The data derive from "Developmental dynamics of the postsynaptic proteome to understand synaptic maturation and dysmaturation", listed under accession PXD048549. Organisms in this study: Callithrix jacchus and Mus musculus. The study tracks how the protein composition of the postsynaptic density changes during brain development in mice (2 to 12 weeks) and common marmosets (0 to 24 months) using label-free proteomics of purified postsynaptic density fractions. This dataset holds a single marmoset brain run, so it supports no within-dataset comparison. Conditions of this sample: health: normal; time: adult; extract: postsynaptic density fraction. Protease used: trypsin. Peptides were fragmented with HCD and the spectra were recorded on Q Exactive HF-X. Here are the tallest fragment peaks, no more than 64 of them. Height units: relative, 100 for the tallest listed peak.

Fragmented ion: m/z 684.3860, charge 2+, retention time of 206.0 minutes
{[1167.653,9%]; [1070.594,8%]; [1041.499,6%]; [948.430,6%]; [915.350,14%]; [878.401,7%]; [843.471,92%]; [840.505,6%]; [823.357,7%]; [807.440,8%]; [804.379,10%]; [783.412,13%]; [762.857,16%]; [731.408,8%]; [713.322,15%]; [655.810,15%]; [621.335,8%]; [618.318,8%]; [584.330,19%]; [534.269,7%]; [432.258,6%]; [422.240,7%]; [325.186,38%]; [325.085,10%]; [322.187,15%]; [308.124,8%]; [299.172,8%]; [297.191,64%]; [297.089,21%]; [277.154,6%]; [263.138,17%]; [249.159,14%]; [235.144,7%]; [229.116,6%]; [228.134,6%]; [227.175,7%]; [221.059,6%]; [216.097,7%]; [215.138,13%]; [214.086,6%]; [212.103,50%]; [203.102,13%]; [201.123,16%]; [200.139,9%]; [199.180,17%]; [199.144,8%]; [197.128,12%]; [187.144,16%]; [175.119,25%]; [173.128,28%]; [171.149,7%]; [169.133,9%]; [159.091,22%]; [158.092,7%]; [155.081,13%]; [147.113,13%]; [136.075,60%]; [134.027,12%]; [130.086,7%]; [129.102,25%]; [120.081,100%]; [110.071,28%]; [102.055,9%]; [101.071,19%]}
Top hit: TVPGGLPGAGLFGPK
Match probability: 90%
PTMs: none
Chemical formula: C64H102N16O17
Calculated monoisotopic mass: 1366.7609 Da
Matched intensity: 40%
Bonds covered: 5 of 14
Source protein: Ryanodine receptor 2 (RYR2, F7FIY3)
Residues: 1317-1331
Neutral mass: 1366.757 Da
Assigned peaks:
{[1167.653,9%] y13; [1070.594,8%] y12; [1041.499,6%] ?; [948.430,6%] ?; [915.350,14%] ?; [878.401,7%] ?; [843.471,92%] y9; [840.505,6%] ?; [823.357,7%] ?; [807.440,8%] b10; [804.379,10%] ?; [783.412,13%] ?; [762.857,16%] ?; [731.408,8%] ?; [713.322,15%] ?; [655.810,15%] ?; [621.335,8%] ?; [618.318,8%] ?; [584.330,19%] y13^2+; [534.269,7%] ?; [432.258,6%] ?; [422.240,7%] y9^2+; [325.186,38%] int PGGL; [325.085,10%] ?; [322.187,15%] ?; [308.124,8%] ?; [299.172,8%] int GAGL; [297.191,64%] ?; [297.089,21%] ?; [277.154,6%] ?; [263.138,17%] ?; [249.159,14%] ?; [235.144,7%] ?; [229.116,6%] ?; [228.134,6%] int GGL; [227.175,7%] ?; [221.059,6%] ?; [216.097,7%] ?; [215.138,13%] ?; [214.086,6%] ?; [212.103,50%] int PGG; [203.102,13%] ?; [201.123,16%] b2; [200.139,9%] ?; [199.180,17%] ?; [199.144,8%] ?; [197.128,12%] ?; [187.144,16%] ?; [175.119,25%] ?; [173.128,28%] a2; [171.149,7%] ?; [169.133,9%] ?; [159.091,22%] ?; [158.092,7%] ?; [155.081,13%] ?; [147.113,13%] y1; [136.075,60%] ?; [134.027,12%] ?; [130.086,7%] y1-NH3; [129.102,25%] y1-H2O; [120.081,100%] imm. F; [110.071,28%] ?; [102.055,9%] ?; [101.071,19%] ?}